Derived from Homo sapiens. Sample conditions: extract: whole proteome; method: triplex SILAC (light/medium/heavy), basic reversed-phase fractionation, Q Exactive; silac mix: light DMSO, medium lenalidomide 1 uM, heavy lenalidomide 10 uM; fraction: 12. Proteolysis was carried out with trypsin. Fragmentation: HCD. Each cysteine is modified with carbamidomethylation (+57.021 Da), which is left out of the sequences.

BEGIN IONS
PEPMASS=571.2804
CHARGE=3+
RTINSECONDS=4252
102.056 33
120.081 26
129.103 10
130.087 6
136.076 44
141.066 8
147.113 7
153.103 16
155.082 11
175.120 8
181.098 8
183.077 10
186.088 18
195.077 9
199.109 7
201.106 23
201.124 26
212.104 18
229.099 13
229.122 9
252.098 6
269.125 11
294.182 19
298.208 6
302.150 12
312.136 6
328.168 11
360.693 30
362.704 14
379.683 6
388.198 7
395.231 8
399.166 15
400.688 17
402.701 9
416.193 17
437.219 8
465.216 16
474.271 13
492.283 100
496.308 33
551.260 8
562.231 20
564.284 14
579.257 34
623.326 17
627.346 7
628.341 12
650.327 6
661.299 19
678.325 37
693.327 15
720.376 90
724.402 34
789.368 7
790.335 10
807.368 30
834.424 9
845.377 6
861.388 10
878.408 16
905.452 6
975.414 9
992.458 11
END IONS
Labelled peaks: 147.113 -> y1; 294.182 -> y2; 395.231 -> y3; 492.283 -> y4; 623.326 -> y5; 720.376 -> y6; 360.693 -> y6++; 834.424 -> y7; 905.452 -> y8; 212.104 -> b2; 269.125 -> b3; 416.193 -> b4; 579.257 -> b5; 678.325 -> b6; 807.368 -> b7; 878.408 -> b8; 992.458 -> b9; 129.103 -> y1-H2O; 130.087 -> y1-NH3; 474.271 -> y4-H2O; 195.077 -> b2-NH3; 252.098 -> b3-NH3; 399.166 -> b4-NH3; 562.231 -> b5-NH3; 661.299 -> b6-NH3; 789.368 -> b7-H2O; 790.335 -> b7-NH3; 861.388 -> b8-NH3; 975.414 -> b9-NH3; 388.198 -> a4; 551.260 -> a5; 650.327 -> a6; 155.082 -> internal PG; 181.098 -> internal PT-H2O; 186.088 -> internal AN; 199.109 -> internal PT; 201.106 -> internal PM-CO; 229.099 -> internal PM; 302.150 -> internal PGF; 465.216 -> internal PGFY; 564.284 -> internal PGFYV; 693.327 -> internal PGFYVE; 102.056 -> Imm-E; 120.081 -> Imm-F; 136.076 -> Imm-Y
Plausible peptides:
#1 NPGFYVEANPMPTFK - 0.99
Calculated monoisotopic mass: 1710.8076 Da
Precursor mass error: +6.9 ppm
Share of listed intensity explained: 78%
Taxon: Homo sapiens
Neutral mass: 1710.819 Da